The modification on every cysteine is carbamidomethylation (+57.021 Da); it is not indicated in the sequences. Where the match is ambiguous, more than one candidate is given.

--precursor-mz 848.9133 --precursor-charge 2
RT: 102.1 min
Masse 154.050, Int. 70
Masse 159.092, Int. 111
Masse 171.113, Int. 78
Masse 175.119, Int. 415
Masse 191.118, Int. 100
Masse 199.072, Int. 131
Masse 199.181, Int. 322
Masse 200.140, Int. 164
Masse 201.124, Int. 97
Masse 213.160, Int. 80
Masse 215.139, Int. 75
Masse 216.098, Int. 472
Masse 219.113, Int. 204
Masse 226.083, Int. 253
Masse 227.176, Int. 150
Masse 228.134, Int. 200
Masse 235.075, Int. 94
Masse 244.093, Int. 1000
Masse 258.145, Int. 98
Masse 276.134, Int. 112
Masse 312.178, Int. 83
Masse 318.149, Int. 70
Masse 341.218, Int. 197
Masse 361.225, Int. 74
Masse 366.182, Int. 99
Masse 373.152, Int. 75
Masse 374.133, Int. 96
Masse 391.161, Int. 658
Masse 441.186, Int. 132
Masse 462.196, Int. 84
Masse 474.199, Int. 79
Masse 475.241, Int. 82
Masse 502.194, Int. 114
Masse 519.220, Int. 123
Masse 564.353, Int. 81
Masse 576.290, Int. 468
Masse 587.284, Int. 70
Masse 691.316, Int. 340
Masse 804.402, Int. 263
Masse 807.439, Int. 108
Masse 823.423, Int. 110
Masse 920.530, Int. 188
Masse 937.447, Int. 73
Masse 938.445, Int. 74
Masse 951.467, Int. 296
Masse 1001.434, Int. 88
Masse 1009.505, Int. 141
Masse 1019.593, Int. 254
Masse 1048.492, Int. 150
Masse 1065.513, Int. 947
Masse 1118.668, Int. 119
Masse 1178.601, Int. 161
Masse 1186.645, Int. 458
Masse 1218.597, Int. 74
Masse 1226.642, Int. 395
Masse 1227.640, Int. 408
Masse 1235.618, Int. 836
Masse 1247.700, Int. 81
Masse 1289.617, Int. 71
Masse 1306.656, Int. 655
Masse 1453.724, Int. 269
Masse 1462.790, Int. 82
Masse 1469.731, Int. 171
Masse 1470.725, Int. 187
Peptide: NEFAGINFIDTYHR - 0.99
Formula: C77H109N21O23
Calculated monoisotopic mass: 1695.8005 Da
Mass error: +6.8 ppm
Intensity explained: 64%
Backbone bonds with an ion: 12 of 13
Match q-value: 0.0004
Fragment annotation:
mz,ion
244.09,b2
1065.51,y8
1235.62,y10
391.16,b3
1306.66,y11
216.10,a2
576.29,y4
175.12,y1
691.32,y5
951.47,y7
1453.72,y12
804.40,y6
226.08,b2-H2O
219.11,internal FA
228.13,internal IN
200.14,internal IN-CO
1178.60,y9
1048.49,y8-NH3
519.22,b5
502.19,b5-NH3
276.13,internal FAG
191.12,internal FA-CO
374.13,b3-NH3
462.20,b4
312.18,y2
475.24,y3
171.11,internal GI
373.15,b3-H2O
1218.60,y10-NH3
1289.62,y11-NH3

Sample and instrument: Digestion enzyme: trypsin. Tandem mass spectra were obtained on Q Exactive.